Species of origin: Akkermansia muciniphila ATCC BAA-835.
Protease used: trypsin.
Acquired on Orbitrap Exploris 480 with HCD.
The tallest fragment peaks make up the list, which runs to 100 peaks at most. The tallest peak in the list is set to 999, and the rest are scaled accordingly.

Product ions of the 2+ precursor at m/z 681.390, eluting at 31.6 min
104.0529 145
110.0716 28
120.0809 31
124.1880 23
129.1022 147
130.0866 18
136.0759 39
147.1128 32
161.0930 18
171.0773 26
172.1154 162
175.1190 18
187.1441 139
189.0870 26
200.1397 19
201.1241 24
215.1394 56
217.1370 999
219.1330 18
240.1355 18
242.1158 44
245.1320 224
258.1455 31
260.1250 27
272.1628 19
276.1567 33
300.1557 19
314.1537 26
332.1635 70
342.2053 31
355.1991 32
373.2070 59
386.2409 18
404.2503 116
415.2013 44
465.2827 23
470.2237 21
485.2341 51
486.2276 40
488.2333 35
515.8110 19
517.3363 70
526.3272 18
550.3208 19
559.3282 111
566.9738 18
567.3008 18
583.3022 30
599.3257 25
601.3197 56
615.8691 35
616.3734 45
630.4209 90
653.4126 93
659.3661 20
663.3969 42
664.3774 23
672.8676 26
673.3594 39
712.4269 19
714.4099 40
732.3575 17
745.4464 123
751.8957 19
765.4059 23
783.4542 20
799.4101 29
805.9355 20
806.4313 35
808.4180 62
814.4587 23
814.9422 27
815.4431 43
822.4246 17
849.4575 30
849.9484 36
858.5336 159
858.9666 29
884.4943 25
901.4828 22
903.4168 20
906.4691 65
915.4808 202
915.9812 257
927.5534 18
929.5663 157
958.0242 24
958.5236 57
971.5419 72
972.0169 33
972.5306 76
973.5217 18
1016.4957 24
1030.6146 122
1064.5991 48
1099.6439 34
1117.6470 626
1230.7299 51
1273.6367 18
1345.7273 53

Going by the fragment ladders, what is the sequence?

The precursor ion at m/z 681.390 carries charge 2+, so its neutral mass is 1360.765 Da.

y-ion ladder, read starting at the C-terminus, from H2O plus a proton (19.018):
y1 147.1128: +128.0950 = K
y2 276.1567: +129.0439 = E
y3 404.2503: +128.0936 = K
y4 517.3363: +113.0860 = L/I
y5 630.4209: +113.0846 = L/I
y6 745.4464: +115.0255 = D
y7 858.5336: +113.0872 = L/I
y8 929.5663: +71.0327 = A
y9 1030.6146: +101.0483 = T
y10 1117.6470: +87.0324 = S
y11 1230.7299: +113.0829 = L/I
MH+ exceeds the last y ion by 131.04, corresponding to M

b series read N-terminus first; origin at a proton (1.007):
b2 245.1320: +244.1247 = a gap that fits F + P, or L/I + M (order open)
b3 332.1635: +87.0315 = S
b(n) 732.3575: +400.1940 = an unread stretch
b(n) 958.5236: +226.1661 = a gap consistent with L/I + L/I
Final b -> MH+ less water: 385.24 = an unread stretch

Match: MISTALDLLKEK, calculated mass 1360.764 Da. Telling L from I takes more than these masses.

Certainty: 99%
Labelled peaks: 147.11 [y1] | 276.16 [y2] | 404.25 [y3] | 517.34 [y4] | 630.42 [y5] | 745.45 [y6] | 858.53 [y7] | 929.57 [y8] | 465.28 [y8^2+] | 1030.61 [y9] | 515.81 [y9^2+] | 1117.65 [y10] | 559.33 [y10^2+] | 1230.73 [y11] | 615.87 [y11^2+] | 245.13 [b2] | 332.16 [b3] | 732.36 [b7] | 958.52 [b9] | 129.10 [y1-H2O] | 130.09 [y1-NH3] | 258.15 [y2-H2O] | 386.24 [y3-H2O] | 1099.64 [y10-H2O] | 550.32 [y10-H2O^2+] | 314.15 [b3-H2O] | 415.20 [b4-H2O] | 599.33 [b6-H2O] | 217.14 [a2] | 161.09 [int ST-CO] | 171.08 [int ST-H2O] | 189.09 [int ST] | 201.12 [int IS] | 242.12 [int STA-H2O] | 260.13 [int STA] | 300.16 [int ALD] | 342.21 [int LDL] | 373.21 [int ISTA] | 104.05 [imm(M)] | 616.37 [y11^2+ iso1]